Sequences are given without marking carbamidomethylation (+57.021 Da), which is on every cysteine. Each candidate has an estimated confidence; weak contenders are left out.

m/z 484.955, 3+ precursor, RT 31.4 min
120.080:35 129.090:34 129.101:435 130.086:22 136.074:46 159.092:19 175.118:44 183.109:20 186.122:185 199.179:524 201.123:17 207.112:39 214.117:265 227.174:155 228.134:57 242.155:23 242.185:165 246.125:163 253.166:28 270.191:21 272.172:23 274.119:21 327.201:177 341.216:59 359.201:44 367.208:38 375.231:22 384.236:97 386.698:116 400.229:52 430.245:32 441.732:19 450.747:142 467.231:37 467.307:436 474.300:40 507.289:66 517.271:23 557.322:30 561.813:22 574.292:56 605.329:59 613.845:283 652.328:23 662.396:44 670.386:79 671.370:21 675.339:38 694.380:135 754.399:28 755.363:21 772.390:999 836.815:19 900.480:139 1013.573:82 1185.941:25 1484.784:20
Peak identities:
- y1, 175.118
- internal NV-28, 186.122
- a2, 199.179
- y4-17^2, 207.112
- internal NV, 214.117
- b2, 227.174
- internal LN, 228.134
- internal LK, 242.185
- y2, 272.172
- internal LNV, 327.201
- b3, 341.216
- y3, 359.201
- y8^2, 386.698
- y4, 430.245
- y9^2, 450.747
- y10^2, 507.289
- y5, 517.271
- y6, 574.292
- y12-17^2, 605.329
- y12^2, 613.845
- y13^2, 670.386
- y7, 675.339
- y8-17, 755.363
- y8, 772.390
- y9, 900.480
- y10, 1013.573
Possible peptides:
* LLNVLKPTGSASPR (almost certain)
Modifications: none
Formula: C64H113N19O19
Cleavages seen: 13 of 13
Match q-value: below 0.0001
Protein match: Protein lin-52 (lin-52, Q10120)
Residues: 130-143
Order not fixed by the main ion series: none

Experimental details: The origin of the sample is Caenorhabditis elegans. The sample: material: embryos; treatment: heat stress (26 °C); extract: GFP-Trap immunoprecipitation. Digestion protease: trypsin. Spectra were recorded on Orbitrap Exploris 480 using HCD fragmentation.